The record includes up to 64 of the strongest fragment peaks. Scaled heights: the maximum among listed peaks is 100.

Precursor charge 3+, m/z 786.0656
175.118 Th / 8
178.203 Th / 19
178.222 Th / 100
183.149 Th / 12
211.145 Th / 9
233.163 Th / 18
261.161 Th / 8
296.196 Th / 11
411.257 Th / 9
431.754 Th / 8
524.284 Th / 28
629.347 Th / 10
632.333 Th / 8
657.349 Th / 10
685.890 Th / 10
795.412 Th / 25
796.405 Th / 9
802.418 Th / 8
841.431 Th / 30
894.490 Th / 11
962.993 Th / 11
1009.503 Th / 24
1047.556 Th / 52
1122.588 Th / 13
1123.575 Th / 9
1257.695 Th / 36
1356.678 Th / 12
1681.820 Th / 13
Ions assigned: y1 (175.118); a2 (233.163); b2 (261.161); y5 (795.412); y13++ (841.431); y6 (894.490); y7 (1009.503); y8 (1122.588); y10 (1356.678)
Interpretation: FLDGELPLDSFIDVYQSK[GG]R - 0.90
Elemental formula: C107H162N26O34
Monoisotopic mass: 2355.1747 Da
Error: +0.1 ppm
Intensity explained: 29%
Bonds covered: 8 of 18
From protein: Vacuolar protein sorting-associated protein 37B (VPS37B, Q9H9H4)
Organism: Homo sapiens
Order taken from the database: F1-L2, D3-L6, P7-D9, S10-F11, Y15-K18

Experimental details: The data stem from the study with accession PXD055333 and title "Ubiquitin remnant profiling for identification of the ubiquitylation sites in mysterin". Sampled organism(s): Homo sapiens. Sample conditions: strain: HEK293T; material: cells; genotype: mysterin RING finger mutant (H4014N) overexpression; extract: K-ε-GG ubiquitin remnant peptide enrichment. Proteolysis was carried out with trypsin. The instrument was Orbitrap Fusion Lumos, and the fragmentation method was HCD.